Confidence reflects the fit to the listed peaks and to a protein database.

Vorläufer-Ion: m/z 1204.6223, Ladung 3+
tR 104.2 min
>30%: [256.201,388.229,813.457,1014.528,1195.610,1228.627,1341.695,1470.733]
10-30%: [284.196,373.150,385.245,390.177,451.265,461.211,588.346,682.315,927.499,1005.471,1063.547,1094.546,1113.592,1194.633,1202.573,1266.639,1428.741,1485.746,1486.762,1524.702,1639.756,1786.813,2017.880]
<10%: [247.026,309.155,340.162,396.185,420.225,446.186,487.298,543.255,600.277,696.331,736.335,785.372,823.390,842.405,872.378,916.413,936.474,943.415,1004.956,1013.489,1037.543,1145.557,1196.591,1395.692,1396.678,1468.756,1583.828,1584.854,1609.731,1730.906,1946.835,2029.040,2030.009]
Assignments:
| m/z | ion |
|---|---|
| 813.457 | y8 |
| 1014.528 | y10 |
| 388.229 | y4 |
| 1228.627 | y12 |
| 1341.695 | y13 |
| 1470.733 | y14 |
| 1195.610 | b10 |
| 1266.639 | y24 2+ |
| 1063.547 | y20 2+ |
| 1113.592 | y11 |
| 927.499 | y9 |
| 1486.762 | b13 |
| 588.346 | y6 |
| 682.315 | internal-PQNLND |
| 1583.828 | b14 |
| 396.185 | internal-PPSN |
| 543.255 | internal-PPSNF |
| 487.298 | y5 |
| 1468.756 | b13-H2O |
| 1730.906 | y16 |
| 340.162 | internal-PQN |
Possible sequences:
- LITK(+58.01)PQNLNDAYGPPSNFLEIDVSNPQTVGVGR, 60%

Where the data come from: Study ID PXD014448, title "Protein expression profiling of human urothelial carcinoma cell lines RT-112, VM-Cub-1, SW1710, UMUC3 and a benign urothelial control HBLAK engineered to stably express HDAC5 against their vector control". The sample was obtained from Homo sapiens. Sample details: strain: UM-UC-3; material: cultured cells; genotype: empty vector control; health: urothelial carcinoma; medium: DMEM GlutaMAX with 10% fetal calf serum. For digestion, trypsin was used. Fragmentation by HCD; spectra measured on Q Exactive.